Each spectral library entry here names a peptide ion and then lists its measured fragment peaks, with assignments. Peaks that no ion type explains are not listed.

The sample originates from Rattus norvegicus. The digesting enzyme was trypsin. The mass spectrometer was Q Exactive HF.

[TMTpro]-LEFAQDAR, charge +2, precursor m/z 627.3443
112.0868 , 2.5 Imm-R-NH3 / 120.0807 , 7.9 Imm-F /
158.0923 , 7.5 y1-NH3 / 175.1188 , 21.9 y1 /
229.1293 , 6.4 y2-NH3 / 246.1559 , 100.0 y2 /
305.2142 , 10.2 tag ion / 315.1295 , 2.5 int AQD /
344.1559 , 2.6 y3-NH3 / 361.1829 , 2.2 y3 /
390.3034 , 4.1 a1 / 418.2982 , 11.1 b1 /
472.2145 , 1.6 y4-NH3 / 489.2409 , 1.6 y4 /
519.3446 , 2.6 a2 / 547.3409 , 15.9 b2 /
560.2781 , 3.4 y5 / 666.4153 , 3.1 a3 /
694.4094 , 17.4 b3 / 707.3467 , 16.0 y6 /
765.4464 , 13.4 b4 / 836.3886 , 9.2 y7 /
893.5058 , 4.3 b5 / 1008.5315 , 25.7 b6 /
1253.6802 , 84.4 precursor
P(correct): 99%

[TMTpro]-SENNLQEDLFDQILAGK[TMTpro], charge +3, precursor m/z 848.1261
120.0807 , 36.8 Imm-F / 244.0927 , 14.4 int EN /
263.1026 , 9.1 int FD / 305.2144 , 19.3 tag ion /
373.1349 , 24.4 int QED / 391.1611 , 13.6 int FDQ /
451.3199 , 39.4 y1 / 508.3412 , 98.7 y2 /
521.2889 , 10.1 b2 / 579.3784 , 76.0 y3 /
635.3326 , 15.9 b3 / 692.4626 , 91.2 y4 /
749.3743 , 86.5 b4 / 805.5467 , 16.0 y5 /
834.4658 , 11.0 a5 / 862.4586 , 87.6 b5 /
973.4918 , 11.8 b6-NH3 / 990.5176 , 67.2 b6 /
1119.5594 , 46.7 b7 / 1217.5605 , 34.4 b8-NH3 /
1234.5872 , 100.0 b8 / 1347.6709 , 42.4 b9 /
1494.7407 , 16.0 b10 / 1609.7668 , 10.5 b11
P(correct): 99%

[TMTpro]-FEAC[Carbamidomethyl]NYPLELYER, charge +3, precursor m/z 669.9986
120.0807 , 4.9 Imm-F / 136.0756 , 72.2 Imm-Y /
175.1188 , 20.1 y1 / 183.1490 , 10.0 int PL-CO /
211.1439 , 5.6 int PL / 275.0808 , 5.0 int C[Carbamidomethyl]N /
305.2143 , 4.6 tag ion / 340.1864 , 9.0 int PLE /
452.2825 , 12.2 b1 / 453.2682 , 3.6 int PLEL /
467.2245 , 5.8 y3 / 580.3080 , 12.5 y4 /
581.3253 , 38.8 b2 / 624.3676 , 4.4 a3 /
634.3514 , 4.6 b3-H2O / 652.3621 , 38.4 b3 /
691.3406 , 2.9 y5-H2O / 709.3514 , 21.1 y5 /
784.3989 , 7.8 a4 / 812.3926 , 17.8 b4 /
822.4349 , 23.0 y6 / 898.4401 , 7.3 a5 /
902.4608 , 4.0 y7-NH3 / 919.4874 , 100.0 y7 /
926.4351 , 31.3 b5 / 1061.5044 , 3.6 a6 /
1082.5505 , 7.3 y8 / 1089.4983 , 7.2 b6 /
1196.5946 , 4.9 y9
P(correct): 99%

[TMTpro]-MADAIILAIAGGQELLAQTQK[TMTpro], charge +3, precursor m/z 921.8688
185.1282 , 3.7 int AI / 186.0874 , 3.1 int GQ /
227.1754 , 3.7 int II / 258.1086 , 3.4 int QE /
298.2121 , 3.0 int AII / 305.2140 , 3.8 tag ion /
314.1465 , 2.7 int AGGQ / 315.1297 , 2.6 int GQE /
372.1513 , 2.7 int GGQE / 451.3200 , 23.6 y1 /
562.3515 , 6.1 y2-NH3 / 579.3785 , 11.8 y2 /
622.3194 , 10.7 b3 / 680.4261 , 23.5 y3 /
693.3561 , 31.5 b4 / 778.4453 , 3.6 a5 /
790.4761 , 3.3 y4-H2O / 791.4587 , 5.8 y4-NH3 /
806.4393 , 91.3 b5 / 808.4883 , 13.4 y4 /
861.5059 , 2.8 y5-H2O / 879.5209 , 30.2 y5 /
919.5237 , 100.0 b6 / 992.6048 , 12.0 y6 /
1032.6080 , 72.3 b7 / 1103.6450 , 36.7 b8 /
1105.6873 , 8.1 y7 / 1234.7350 , 4.2 y8 /
1476.8354 , 3.3 y11
P(correct): 99%

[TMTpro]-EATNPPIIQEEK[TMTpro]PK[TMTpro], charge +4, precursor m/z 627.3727
305.2143 , 25.0 tag ion / 308.1967 , 8.6 int PPI /
434.2568 , 16.8 b1 / 451.3198 , 33.1 y1 /
505.2941 , 15.6 b2 / 548.3733 , 45.7 y2 /
588.3309 , 19.3 b3-H2O / 606.3412 , 18.6 b3 /
691.3934 , 5.0 int EEK[TMTpro] / 692.3901 , 12.3 a4 /
702.3743 , 7.9 b4-H2O / 720.3848 , 100.0 b4 /
796.9968 , 4.6 y8++ / 817.4370 , 8.0 b5 /
980.6740 , 7.5 y3 / 1027.5763 , 4.5 b7 /
1109.7169 , 11.3 y4 / 1348.7976 , 10.9 y6-H2O /
1366.8188 , 19.8 y6 / 1479.9028 , 23.4 y7
P(correct): 99%